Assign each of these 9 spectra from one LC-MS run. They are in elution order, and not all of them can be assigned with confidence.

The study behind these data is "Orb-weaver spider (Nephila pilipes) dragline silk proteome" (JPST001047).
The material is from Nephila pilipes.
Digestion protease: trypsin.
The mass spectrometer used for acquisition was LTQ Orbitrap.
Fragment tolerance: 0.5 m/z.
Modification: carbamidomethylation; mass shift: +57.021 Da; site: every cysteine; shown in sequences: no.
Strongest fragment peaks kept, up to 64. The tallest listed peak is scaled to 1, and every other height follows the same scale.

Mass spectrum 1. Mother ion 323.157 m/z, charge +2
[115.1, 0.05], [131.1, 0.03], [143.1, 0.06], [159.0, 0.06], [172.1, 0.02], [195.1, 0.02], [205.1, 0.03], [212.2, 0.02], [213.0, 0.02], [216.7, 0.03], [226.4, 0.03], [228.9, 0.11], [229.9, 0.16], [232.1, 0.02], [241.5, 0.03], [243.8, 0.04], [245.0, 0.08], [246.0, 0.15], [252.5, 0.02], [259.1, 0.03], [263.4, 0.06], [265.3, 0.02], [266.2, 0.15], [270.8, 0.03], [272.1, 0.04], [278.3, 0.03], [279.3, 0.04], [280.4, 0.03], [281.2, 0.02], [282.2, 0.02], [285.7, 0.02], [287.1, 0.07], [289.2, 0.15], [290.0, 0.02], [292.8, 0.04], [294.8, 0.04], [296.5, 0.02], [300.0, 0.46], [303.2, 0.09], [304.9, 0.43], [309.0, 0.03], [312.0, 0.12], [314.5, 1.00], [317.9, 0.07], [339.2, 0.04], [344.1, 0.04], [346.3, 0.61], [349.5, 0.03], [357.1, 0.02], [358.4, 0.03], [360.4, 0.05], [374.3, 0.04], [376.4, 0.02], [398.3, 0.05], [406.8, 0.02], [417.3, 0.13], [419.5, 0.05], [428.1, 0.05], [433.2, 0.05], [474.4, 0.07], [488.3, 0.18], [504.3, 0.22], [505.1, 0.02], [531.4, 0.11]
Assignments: none made
Ranking: not identified

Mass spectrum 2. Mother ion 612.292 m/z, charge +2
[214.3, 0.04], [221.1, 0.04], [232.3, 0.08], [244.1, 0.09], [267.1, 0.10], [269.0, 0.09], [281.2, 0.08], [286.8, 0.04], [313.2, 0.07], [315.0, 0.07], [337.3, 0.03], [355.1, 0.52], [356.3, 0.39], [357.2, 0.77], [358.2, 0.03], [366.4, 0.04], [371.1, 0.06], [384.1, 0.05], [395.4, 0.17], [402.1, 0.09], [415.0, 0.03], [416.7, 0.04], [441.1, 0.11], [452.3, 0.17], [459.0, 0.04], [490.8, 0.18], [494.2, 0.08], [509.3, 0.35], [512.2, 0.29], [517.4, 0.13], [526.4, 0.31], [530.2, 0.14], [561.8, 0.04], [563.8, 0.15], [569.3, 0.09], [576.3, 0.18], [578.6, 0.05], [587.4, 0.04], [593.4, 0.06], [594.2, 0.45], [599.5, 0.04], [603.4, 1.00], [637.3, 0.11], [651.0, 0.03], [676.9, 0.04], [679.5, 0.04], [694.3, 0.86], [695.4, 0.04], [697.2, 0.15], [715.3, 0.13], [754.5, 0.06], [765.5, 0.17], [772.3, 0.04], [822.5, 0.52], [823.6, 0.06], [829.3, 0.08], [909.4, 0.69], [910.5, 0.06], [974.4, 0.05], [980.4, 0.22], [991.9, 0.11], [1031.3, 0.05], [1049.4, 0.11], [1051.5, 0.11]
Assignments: none made
Ranking: not identified

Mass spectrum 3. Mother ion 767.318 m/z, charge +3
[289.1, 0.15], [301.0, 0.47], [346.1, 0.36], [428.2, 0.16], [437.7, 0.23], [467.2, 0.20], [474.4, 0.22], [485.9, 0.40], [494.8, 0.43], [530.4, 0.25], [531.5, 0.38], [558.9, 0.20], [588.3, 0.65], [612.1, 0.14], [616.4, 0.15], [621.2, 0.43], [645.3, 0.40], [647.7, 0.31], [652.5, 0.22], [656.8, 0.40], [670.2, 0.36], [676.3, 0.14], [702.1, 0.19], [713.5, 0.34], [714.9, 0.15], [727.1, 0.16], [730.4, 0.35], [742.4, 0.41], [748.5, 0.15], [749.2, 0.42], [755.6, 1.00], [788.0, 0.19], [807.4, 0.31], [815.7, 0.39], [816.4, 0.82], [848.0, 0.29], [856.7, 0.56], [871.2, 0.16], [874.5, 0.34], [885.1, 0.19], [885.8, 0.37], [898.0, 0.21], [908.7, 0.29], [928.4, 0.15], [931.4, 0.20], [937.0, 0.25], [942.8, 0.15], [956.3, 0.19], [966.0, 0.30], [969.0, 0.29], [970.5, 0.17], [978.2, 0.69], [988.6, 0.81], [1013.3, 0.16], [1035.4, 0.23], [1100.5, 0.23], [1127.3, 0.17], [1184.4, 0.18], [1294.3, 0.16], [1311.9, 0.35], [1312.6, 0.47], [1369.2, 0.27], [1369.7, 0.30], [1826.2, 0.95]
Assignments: none made
Ranking: none found

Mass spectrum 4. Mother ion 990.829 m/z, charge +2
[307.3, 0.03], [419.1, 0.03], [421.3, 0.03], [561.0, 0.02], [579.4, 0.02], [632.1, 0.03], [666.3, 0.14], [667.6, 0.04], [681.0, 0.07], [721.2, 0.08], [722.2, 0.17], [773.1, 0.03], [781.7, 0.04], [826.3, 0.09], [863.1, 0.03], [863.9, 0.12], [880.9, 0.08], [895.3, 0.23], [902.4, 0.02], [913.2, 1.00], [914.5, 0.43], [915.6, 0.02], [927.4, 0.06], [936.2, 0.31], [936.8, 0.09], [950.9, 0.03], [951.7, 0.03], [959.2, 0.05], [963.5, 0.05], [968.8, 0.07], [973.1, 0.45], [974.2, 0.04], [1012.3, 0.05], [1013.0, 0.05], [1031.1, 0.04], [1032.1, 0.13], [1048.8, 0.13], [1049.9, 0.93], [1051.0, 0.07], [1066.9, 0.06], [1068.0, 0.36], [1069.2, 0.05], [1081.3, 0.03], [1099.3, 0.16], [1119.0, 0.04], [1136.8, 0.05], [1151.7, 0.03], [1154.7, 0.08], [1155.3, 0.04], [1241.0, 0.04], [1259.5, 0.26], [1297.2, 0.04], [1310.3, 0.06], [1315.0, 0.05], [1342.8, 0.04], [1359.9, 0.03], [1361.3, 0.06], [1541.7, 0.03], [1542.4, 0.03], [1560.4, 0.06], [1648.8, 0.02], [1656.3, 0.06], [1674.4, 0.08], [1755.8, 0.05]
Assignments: none made
Ranking: no confident match

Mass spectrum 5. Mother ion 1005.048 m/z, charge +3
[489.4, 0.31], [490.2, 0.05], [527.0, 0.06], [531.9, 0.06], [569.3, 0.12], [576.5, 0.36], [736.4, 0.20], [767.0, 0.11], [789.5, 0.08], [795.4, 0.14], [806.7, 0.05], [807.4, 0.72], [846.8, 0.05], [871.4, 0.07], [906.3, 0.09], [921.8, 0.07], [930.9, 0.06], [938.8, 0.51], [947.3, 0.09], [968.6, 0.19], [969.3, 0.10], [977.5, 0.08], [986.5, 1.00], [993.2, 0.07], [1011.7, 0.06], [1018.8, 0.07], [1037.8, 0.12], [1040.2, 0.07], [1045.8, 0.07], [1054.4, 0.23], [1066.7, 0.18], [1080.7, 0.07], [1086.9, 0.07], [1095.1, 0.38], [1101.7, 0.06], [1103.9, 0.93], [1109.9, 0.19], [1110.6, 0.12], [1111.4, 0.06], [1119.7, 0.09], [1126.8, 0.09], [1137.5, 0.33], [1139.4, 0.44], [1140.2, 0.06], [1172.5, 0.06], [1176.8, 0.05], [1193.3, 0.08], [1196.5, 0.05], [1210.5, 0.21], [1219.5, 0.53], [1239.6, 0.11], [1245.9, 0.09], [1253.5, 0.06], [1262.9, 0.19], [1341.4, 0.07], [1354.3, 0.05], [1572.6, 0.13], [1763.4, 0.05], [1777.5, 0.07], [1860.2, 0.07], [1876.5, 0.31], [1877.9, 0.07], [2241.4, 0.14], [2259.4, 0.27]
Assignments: 1103.9 [b22++]; 807.4 [y7]; 1219.5 [b24++]; 938.8 [b19++]; 1139.4 [b23++]; 1095.1 [b22-H2O++]; 576.5 [y5]; 1137.5 [y10]; 489.4 [y4]; 1054.4 [b21++]; 1210.5 [b24-H2O++]; 736.4 [y6]; 1262.9 [b25++]; 1109.9 [y23-H2O++ or y23-NH3++]; 1037.8 [y21-H2O++]; 569.3 [y10++]; 906.3 [y8]; 977.5 [y9]; 1018.8 [b20++]; 846.8 [y16++]; 490.2 [y4 13C]
Ranking:
#1 [-17.0265]-QCSCVCSGGNNGGGGNNNVCAVACSPGCR (90%)

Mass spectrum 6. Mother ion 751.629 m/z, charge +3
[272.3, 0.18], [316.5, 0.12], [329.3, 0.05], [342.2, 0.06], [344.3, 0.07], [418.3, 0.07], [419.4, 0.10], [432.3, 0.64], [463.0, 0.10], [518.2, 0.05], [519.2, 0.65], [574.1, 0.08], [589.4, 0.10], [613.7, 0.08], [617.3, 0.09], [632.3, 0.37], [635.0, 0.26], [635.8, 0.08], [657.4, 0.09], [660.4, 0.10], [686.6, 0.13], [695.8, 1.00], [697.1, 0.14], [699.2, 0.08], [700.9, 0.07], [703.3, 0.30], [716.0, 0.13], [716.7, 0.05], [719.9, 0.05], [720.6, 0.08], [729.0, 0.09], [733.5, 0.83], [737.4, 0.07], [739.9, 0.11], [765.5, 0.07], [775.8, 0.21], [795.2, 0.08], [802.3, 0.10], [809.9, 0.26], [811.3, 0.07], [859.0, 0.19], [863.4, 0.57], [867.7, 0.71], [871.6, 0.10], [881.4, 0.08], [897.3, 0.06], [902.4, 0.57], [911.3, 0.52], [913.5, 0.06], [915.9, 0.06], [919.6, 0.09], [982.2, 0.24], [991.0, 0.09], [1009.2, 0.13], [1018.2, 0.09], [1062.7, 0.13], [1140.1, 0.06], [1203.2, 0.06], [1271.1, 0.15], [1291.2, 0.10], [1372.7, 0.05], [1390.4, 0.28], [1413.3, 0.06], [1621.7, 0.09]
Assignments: 695.8 [b14++]; 867.7 [b17++ or y17++]; 519.2 [y4 or b4]; 432.3 [y3]; 863.4 [y7]; 902.4 [b18-H2O++]; 911.3 [b18++]; 632.3 [y5]; 703.3 [y6]; 1390.4 [b14]; 775.8 [b15++]; 859.0 [b17-H2O++ or y17-H2O++]; 272.3 [y2]; 802.3 [b16-H2O++]; 589.4 [b12++]; 1621.7 [b16]; 811.3 [b16++]; 342.2 [b3-NH3]
Ranking:
#1 [-17.0265]-QCSCVCNGGGGGNVCAISCPR (90%)

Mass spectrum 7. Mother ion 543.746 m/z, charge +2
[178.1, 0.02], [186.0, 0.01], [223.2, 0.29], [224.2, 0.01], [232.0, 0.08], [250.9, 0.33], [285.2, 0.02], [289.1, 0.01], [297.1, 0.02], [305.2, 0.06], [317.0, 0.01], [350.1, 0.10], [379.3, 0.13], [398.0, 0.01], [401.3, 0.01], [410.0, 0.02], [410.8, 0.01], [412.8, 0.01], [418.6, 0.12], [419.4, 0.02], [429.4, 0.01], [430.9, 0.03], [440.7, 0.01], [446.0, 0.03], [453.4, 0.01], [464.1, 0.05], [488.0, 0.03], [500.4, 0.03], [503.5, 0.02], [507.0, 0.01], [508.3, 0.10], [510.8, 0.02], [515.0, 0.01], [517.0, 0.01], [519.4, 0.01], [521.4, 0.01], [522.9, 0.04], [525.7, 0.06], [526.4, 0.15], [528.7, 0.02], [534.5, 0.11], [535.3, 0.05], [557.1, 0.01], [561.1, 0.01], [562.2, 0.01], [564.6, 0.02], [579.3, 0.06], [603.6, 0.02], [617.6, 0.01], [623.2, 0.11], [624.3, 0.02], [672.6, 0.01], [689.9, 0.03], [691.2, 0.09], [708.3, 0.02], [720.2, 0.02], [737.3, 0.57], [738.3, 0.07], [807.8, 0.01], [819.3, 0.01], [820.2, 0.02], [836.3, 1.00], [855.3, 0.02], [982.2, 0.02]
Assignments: none made
Ranking: none found

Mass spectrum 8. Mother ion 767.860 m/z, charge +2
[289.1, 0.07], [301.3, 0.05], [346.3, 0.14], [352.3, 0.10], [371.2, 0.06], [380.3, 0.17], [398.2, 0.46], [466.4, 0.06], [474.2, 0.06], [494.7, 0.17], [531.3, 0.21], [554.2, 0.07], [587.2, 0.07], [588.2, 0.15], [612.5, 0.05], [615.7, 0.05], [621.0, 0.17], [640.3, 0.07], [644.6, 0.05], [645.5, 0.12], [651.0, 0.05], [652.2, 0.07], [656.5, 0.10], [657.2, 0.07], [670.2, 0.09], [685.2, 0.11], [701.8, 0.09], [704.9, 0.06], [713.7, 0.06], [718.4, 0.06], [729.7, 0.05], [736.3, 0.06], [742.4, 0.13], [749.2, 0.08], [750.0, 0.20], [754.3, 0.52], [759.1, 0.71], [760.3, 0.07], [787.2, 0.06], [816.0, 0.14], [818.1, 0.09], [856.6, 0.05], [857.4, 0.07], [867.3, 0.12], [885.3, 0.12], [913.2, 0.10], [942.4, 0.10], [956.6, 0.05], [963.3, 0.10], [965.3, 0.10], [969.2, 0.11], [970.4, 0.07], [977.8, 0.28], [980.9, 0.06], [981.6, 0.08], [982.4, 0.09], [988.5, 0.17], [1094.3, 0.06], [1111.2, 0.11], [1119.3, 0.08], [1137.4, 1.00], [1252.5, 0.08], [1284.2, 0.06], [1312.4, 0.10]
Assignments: none made
Ranking: unassigned

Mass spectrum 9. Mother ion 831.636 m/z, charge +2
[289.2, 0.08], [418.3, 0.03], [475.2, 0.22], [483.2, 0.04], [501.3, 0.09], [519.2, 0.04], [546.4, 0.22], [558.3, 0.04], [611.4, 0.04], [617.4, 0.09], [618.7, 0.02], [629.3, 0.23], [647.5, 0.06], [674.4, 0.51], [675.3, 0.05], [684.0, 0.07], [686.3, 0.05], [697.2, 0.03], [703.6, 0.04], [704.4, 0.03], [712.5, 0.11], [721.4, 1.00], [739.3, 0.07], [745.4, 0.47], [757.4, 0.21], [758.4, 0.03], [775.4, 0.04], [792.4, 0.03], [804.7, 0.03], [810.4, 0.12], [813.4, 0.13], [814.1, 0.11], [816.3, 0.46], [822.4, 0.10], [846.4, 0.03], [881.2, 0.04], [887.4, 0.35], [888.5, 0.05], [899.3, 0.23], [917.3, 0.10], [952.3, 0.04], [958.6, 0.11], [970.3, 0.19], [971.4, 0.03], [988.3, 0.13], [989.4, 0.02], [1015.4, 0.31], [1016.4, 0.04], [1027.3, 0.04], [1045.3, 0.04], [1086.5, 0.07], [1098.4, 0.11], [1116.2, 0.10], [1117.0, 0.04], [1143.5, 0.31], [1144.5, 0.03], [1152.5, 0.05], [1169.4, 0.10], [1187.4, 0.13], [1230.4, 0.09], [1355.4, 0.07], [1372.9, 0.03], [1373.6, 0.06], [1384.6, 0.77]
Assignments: none made
Ranking: none found